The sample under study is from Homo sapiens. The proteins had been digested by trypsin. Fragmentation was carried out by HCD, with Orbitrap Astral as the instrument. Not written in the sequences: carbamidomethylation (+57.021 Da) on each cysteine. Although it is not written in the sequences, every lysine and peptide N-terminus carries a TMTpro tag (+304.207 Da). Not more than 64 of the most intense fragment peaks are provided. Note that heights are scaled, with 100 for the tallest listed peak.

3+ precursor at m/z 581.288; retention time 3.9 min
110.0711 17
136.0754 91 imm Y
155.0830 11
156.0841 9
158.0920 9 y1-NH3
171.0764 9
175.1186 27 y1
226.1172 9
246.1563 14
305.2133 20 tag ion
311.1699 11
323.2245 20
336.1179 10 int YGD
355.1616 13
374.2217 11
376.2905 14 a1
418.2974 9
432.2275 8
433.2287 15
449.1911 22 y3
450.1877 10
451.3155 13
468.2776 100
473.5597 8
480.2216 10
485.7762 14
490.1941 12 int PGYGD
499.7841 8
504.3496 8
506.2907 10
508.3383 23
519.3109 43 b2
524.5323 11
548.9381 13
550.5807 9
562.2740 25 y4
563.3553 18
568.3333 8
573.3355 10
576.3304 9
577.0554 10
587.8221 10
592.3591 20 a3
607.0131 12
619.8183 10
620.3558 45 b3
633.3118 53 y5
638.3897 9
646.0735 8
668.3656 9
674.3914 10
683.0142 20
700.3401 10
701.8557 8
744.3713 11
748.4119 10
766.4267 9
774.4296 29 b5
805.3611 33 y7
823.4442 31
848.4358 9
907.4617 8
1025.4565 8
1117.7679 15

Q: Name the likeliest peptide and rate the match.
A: VDTPGYGDAINCR
Conf.: 99%